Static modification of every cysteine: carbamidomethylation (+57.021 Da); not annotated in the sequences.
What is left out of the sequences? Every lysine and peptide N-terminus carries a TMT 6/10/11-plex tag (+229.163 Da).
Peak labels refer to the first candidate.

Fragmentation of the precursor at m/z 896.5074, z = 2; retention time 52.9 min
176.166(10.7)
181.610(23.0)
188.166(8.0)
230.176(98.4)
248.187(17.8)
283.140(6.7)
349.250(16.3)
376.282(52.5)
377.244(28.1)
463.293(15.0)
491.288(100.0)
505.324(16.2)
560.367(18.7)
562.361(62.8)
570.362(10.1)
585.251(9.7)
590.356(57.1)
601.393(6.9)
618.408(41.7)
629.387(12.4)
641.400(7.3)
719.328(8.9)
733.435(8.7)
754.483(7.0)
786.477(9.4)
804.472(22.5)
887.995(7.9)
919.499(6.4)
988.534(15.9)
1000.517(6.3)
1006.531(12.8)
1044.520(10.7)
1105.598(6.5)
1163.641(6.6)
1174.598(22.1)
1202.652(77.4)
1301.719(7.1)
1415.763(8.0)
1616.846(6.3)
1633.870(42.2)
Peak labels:
376.282 y1 +K
505.324 y2 +E
618.408 y3 +I
733.435 y4 +D
804.472 y5 +A
919.499 y6 +D
1006.531 y7 +S
1105.598 y8 +V
1202.652 y9 +P
1301.719 y10 +V
1415.763 y11 +N
377.244 b1 +F
491.288 b2 +N
590.356 b3 +V
786.477 b5 +PV
988.534 b7 +SD
1174.598 b9 +AD
349.250 a1
463.293 a2
562.361 a3
887.995 parent-NH3^2
585.251 int PVSDAD
Peptide call: FNVPVSDADIEK
Posterior probability: 0.99
Other contenders: none in contention
Elemental formula: C75[13C]8H132N16[15N]2O25; Precursor error: +10.2 ppm; Cleavages seen: 11 of 11; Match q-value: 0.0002; Protein match: Pyruvate dehydrogenase E1 component (aceE, P0AFG9); Position in protein: 425-436

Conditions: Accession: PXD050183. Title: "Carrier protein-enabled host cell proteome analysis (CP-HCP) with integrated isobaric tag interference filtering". The origin of the sample is Escherichia coli. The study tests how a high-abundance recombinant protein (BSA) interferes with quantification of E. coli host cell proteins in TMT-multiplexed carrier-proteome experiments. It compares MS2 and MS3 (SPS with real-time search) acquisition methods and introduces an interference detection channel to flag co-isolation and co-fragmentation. The sample: strain: DH5-alpha; material: cell lysate digest; medium: LB broth. Proteins were cut into peptides with trypsin. The measurements used Orbitrap Fusion as the mass spectrometer and HCD for fragmentation.